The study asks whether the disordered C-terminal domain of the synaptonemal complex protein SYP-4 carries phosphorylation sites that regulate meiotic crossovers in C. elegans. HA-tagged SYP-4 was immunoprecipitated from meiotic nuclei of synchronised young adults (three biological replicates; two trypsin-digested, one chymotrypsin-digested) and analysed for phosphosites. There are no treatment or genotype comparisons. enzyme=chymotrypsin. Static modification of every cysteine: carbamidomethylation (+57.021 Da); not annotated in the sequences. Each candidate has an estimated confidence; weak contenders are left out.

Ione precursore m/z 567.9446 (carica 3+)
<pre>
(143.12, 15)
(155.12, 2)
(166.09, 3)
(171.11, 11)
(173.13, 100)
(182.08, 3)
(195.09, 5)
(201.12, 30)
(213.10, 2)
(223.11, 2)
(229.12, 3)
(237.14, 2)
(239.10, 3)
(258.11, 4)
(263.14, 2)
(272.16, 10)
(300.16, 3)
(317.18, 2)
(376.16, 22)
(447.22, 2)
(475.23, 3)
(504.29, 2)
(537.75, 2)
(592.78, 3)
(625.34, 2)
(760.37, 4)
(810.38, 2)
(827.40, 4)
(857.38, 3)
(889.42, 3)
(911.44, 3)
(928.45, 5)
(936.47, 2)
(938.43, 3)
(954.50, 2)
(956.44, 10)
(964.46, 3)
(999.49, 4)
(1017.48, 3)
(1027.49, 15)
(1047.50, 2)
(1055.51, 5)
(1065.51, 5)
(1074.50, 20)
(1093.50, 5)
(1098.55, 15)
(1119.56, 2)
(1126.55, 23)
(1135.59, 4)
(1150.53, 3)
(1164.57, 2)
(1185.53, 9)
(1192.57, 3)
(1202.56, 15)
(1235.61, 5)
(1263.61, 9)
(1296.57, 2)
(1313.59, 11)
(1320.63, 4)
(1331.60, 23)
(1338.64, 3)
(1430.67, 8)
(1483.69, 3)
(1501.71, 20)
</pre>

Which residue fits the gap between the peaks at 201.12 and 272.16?
The gap comes to 71.04. The residue that fits is alanine (A), residue mass 71.04.

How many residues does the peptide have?
Peptide length = 15 residues.

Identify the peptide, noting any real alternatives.
TVAVEQGQEREVHGY
Chance of being right: 99%

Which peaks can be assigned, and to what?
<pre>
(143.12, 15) internal VA-CO
(155.12, 2) unknown
(166.09, 3) unknown
(171.11, 11) internal VA
(173.13, 100) a2
(182.08, 3) y1
(195.09, 5) internal HG
(201.12, 30) b2
(213.10, 2) unknown
(223.11, 2) unknown
(229.12, 3) internal VE
(237.14, 2) internal VH
(239.10, 3) y2
(258.11, 4) internal EQ
(263.14, 2) unknown
(272.16, 10) b3
(300.16, 3) internal AVE
(317.18, 2) unknown
(376.16, 22) y3
(447.22, 2) unknown
(475.23, 3) y4
(504.29, 2) unknown
(537.75, 2) y9++
(592.78, 3) y10-H2O++
(625.34, 2) unknown
(760.37, 4) y6
(810.38, 2) unknown
(827.40, 4) unknown
(857.38, 3) unknown
(889.42, 3) y7
(911.44, 3) unknown
(928.45, 5) unknown
(936.47, 2) unknown
(938.43, 3) unknown
(954.50, 2) unknown
(956.44, 10) unknown
(964.46, 3) unknown
(999.49, 4) unknown
(1017.48, 3) y8
(1027.49, 15) unknown
(1047.50, 2) unknown
(1055.51, 5) unknown
(1065.51, 5) unknown
(1074.50, 20) y9
(1093.50, 5) unknown
(1098.55, 15) b10
(1119.56, 2) unknown
(1126.55, 23) unknown
(1135.59, 4) unknown
(1150.53, 3) unknown
(1164.57, 2) unknown
(1185.53, 9) y10-NH3
(1192.57, 3) unknown
(1202.56, 15) y10
(1235.61, 5) unknown
(1263.61, 9) unknown
(1296.57, 2) unknown
(1313.59, 11) y11-H2O
(1320.63, 4) unknown
(1331.60, 23) y11
(1338.64, 3) unknown
(1430.67, 8) y12
(1483.69, 3) y13-H2O
(1501.71, 20) y13
</pre>